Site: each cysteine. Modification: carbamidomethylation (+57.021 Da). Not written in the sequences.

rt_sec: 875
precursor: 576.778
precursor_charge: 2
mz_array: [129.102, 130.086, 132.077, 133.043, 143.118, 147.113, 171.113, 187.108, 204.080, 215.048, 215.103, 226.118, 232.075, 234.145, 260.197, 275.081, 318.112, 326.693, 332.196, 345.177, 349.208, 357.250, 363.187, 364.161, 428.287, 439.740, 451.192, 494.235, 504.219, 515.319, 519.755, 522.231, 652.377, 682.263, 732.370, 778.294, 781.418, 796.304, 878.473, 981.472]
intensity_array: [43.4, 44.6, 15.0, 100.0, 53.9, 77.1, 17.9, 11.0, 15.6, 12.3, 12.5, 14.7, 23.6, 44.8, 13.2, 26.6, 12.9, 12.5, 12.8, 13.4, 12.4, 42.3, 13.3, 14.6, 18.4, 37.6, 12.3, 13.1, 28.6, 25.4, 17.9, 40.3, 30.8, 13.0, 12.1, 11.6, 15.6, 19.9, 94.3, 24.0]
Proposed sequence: [+43.0058]-ACPEHSAPIK [0.99]
PTMs: carbamylation on the N-terminus
Formula: C48H77N15O16S
Calculated mass: 1151.5393 Da
Share of listed intensity explained: 65%
Bond coverage: 9 of 9
Source protein: Sialin (SLC17A5, Q9NRA2)
Taxon: Homo sapiens
Neutral mass: 1151.541 Da
Identified fragments:
- y1-H2O, 129.10
- y1-NH3, 130.09
- imm(C(cam)), 133.04
- y1, 147.11
- y2, 260.20
- b2, 275.08
- y6++, 326.69
- y3, 357.25
- int PEH, 364.16
- y4, 428.29
- y8++, 439.74
- int PEHS, 451.19
- y5, 515.32
- y9++, 519.76
- int PEHSA, 522.23
- y6, 652.38
- b7-H2O, 778.29
- y7, 781.42
- b7, 796.30
- y8, 878.47

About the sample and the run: The origin of the sample is Homo sapiens. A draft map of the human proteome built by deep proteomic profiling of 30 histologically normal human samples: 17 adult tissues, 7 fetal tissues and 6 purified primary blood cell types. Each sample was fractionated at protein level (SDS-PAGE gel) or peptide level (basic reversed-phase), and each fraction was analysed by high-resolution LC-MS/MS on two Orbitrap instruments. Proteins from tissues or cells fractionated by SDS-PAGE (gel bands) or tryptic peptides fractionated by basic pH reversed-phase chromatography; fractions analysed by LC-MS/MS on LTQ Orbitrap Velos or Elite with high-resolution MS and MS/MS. Sample conditions: clinical group: histologically normal; time: adult; material: monocytes; extract: basic reversed-phase peptide fractionation; method: basic reversed-phase fractionation, LTQ Orbitrap Elite; fraction: 12. The protease here was trypsin. Fragmentation was carried out by HCD.